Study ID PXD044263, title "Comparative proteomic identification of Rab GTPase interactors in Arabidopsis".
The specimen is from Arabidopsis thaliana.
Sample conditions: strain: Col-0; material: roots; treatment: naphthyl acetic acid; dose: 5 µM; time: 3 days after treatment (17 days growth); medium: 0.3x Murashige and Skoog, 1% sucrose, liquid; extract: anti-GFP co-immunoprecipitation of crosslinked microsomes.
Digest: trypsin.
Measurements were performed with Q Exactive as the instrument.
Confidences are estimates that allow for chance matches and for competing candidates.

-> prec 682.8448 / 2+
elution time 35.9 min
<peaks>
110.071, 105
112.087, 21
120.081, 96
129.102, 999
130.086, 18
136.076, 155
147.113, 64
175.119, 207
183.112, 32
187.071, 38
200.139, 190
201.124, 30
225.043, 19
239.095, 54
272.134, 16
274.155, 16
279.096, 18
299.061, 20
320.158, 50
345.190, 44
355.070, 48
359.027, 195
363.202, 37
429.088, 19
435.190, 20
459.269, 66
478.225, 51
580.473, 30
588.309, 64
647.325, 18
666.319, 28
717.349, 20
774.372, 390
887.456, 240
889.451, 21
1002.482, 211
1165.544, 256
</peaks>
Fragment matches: 175.119 is y1+; 459.269 is y4+; 588.309 is y5+; 717.349 is y6+; 774.372 is y7+; 887.456 is y8+; 1002.482 is y9+; 1165.544 is y10+; 647.325 is y11++; 200.139 is b2+; 363.202 is b3+; 478.225 is b4+; 272.134 is y2-NH3+; 183.112 is b2-NH3+; 345.190 is b3-H2O+; 187.071 is internal GE; 279.096 is internal YD; 112.087 is immonium R-NH3; 136.076 is immonium Y
ID: AKYDIGEEAVNR 99%
Modified residues: none | Share of listed intensity explained: 53% | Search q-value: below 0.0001 | Residues whose order the peaks leave open: A9-N11